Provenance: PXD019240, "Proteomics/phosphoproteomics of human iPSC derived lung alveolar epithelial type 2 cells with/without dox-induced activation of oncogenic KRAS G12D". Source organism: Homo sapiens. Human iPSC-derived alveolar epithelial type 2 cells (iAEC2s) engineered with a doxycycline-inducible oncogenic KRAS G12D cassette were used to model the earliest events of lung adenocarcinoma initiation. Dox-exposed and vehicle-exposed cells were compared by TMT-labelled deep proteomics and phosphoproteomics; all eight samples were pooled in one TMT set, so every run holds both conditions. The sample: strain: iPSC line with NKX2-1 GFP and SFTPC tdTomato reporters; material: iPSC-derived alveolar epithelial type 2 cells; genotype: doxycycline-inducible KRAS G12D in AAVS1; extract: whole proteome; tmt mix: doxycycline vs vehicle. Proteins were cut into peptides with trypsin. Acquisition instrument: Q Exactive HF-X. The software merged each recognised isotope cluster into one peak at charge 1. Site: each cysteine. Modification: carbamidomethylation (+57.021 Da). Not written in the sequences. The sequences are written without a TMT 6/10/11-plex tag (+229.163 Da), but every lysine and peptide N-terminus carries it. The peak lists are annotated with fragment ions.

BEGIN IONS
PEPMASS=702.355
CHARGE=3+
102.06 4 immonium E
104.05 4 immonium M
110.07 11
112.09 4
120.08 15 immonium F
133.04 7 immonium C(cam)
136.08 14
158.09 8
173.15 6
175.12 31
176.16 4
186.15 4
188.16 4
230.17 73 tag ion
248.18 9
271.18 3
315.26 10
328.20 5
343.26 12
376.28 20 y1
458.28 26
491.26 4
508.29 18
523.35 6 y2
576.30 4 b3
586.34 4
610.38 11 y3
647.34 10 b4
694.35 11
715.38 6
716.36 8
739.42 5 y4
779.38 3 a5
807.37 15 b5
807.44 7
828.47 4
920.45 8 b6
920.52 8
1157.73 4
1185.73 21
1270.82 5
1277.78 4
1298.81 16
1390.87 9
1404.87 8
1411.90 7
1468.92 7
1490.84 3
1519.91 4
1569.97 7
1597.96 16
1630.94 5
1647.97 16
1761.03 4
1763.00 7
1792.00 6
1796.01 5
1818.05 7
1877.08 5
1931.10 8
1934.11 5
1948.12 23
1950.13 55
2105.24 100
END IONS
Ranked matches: {"MQSACLLSDMESFK": "90%"}
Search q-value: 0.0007 | Source protein: Rab3 GTPase-activating protein catalytic subunit (RAB3GAP1, Q15042) | Taxon: Homo sapiens | Observed mass: 2104.043 Da | Order taken from the database: M1-S3, L7-M10